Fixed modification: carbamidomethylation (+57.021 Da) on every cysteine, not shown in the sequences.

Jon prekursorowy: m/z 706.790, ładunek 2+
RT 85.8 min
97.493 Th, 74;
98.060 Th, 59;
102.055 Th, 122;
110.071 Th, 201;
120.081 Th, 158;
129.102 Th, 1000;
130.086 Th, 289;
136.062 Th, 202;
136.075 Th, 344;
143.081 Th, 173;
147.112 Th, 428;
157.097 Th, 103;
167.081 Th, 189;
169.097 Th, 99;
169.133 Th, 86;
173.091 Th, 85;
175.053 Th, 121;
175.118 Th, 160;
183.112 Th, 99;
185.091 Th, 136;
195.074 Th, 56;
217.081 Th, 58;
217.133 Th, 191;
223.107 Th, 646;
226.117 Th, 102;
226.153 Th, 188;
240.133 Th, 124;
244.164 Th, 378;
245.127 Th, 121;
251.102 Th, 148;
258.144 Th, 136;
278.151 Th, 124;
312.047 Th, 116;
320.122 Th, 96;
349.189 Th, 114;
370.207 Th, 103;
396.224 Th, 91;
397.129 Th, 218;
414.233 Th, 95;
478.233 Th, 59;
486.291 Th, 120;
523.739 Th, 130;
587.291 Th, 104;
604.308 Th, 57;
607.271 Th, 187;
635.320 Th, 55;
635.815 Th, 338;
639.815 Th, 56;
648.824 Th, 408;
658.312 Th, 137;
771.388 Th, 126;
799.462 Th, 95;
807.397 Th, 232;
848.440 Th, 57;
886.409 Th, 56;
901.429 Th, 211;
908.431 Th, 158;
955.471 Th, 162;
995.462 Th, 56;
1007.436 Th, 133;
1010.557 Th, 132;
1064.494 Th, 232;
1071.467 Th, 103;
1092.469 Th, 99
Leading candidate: SYS(ph)STSIEEAMK
Conf.: 0.95
Elemental formula: C55H90N13O26PS
Matched intensity: 39%
Peak labels: 129.102 = y1-H2O | 223.107 = a2 | 147.112 = y1 | 136.075 = immonium Y | 130.086 = y1-NH3 | 807.397 = y7 | 1064.494 = y10-H3PO4 | 607.271 = y5 | 908.431 = y8 | 251.102 = b2 | 278.151 = y2 | 102.055 = immonium E | 349.189 = y3 | 320.122 = b3-H3PO4 | 478.233 = y4 | 995.462 = y9

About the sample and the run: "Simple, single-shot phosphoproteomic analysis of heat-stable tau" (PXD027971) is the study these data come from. Organisms in this study: Macaca mulatta and Rattus norvegicus. Sample details: material: dorsolateral prefrontal cortex; time: 25.3 years of age; age group: aged; extract: heat-stable fraction, TiO2 phosphopeptide enrichment. Enzyme used for proteolysis: trypsin. MS used: Q Exactive.